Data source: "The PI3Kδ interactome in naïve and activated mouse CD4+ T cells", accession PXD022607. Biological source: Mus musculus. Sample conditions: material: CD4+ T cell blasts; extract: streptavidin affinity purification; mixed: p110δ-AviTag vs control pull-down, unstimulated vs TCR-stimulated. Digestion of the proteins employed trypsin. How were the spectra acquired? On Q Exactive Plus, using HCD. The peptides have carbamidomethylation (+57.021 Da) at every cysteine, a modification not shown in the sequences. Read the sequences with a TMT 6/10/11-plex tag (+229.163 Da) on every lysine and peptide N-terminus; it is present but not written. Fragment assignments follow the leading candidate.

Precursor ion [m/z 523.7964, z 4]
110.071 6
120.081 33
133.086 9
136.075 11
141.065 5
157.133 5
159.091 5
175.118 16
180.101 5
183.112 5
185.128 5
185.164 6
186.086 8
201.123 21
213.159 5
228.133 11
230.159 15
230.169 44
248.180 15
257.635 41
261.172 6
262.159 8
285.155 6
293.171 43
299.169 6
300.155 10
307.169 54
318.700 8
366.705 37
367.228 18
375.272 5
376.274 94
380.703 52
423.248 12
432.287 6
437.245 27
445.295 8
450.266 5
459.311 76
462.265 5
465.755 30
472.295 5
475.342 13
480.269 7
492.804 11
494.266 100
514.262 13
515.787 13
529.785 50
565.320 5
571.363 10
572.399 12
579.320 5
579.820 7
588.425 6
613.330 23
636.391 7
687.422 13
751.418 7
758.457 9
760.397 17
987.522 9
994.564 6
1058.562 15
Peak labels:
376.274  y1+ +K
262.159  y2++ +M[Oxidation]
636.391  y3+ +I
318.700  y3++
751.418  y4+ +D
367.228  b1+ +H
514.262  b2+ +M[Oxidation]
257.635  b2++
613.330  b3+ +V
307.169  b3++
760.397  b4+ +F
380.703  b4++
437.245  b5++ +L
465.755  b6++ +G
987.522  b7+ +G
494.266  b7++
1058.562  b8+ +A
529.785  b8++
579.320  b9++ +V
459.311  y2-CH4SO+
230.159  y2-CH4SO++
687.422  y4-CH4SO+
758.457  y5-CH4SO+
450.266  b2-CH4SO+
994.564  b8-CH4SO+
157.133  internal-LA-CO
185.128  internal-LA
185.164  internal-VL-CO
186.086  internal-GGA
213.159  internal-VL
228.133  internal-LGG
285.155  internal-GGAV
299.169  internal-LGGA
300.155  internal-LAD
110.071  Imm-H
120.081  Imm-F
230.169  intact tag
579.820  b9++ isotope
Assignment: HM[Oxidation]VFLGGAVLADIM[Oxidation]K 99%
Modifications: oxidation on M2 and oxidation on M14
Monoisotopic mass: 2091.1626 Da
Intensity explained: 74%
Bonds covered: 13 of 14
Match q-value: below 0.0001
Source protein: Actin-related protein 2 (Actr2, P61161)